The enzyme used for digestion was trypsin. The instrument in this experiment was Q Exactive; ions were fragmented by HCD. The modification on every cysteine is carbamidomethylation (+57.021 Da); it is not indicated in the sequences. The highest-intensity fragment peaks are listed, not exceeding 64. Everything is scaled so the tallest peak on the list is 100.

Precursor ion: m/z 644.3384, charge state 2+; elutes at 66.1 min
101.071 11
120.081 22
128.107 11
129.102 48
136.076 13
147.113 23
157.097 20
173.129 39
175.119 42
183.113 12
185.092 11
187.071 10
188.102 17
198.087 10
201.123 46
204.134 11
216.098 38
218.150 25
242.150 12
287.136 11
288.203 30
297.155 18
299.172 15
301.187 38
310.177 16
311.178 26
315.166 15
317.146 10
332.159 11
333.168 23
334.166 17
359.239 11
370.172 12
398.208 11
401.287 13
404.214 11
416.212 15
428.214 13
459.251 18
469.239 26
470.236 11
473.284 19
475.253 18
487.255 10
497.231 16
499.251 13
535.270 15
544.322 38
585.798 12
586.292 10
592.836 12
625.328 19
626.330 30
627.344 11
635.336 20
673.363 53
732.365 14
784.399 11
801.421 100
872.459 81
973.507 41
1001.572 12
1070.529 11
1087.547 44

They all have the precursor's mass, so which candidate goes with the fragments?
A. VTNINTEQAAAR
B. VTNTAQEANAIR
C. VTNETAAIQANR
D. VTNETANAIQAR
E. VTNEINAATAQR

The answer is VTNTAQEANAIR, option B.

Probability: 99%
Annotation:
101.071 imm Q
173.129 a2
175.119 y1
183.113 b2-18
188.102 int. TN-28
198.087 int. TN-18
201.123 b2
216.098 int. TN
287.136 int. NTA
288.203 y2
297.155 b3-18
299.172 int. NAI
315.166 b3
317.146 int. TNT
359.239 y3
398.208 b4-18
416.212 b4
469.239 b5-18
473.284 y4
487.255 b5
535.270 y10-18^2
544.322 y5
585.798 y11-18^2
586.292 y11-17^2
635.336 parent-18^2
673.363 y6
784.399 y7-17
801.421 y7
872.459 y8
973.507 y9
1070.529 y10-17
1087.547 y10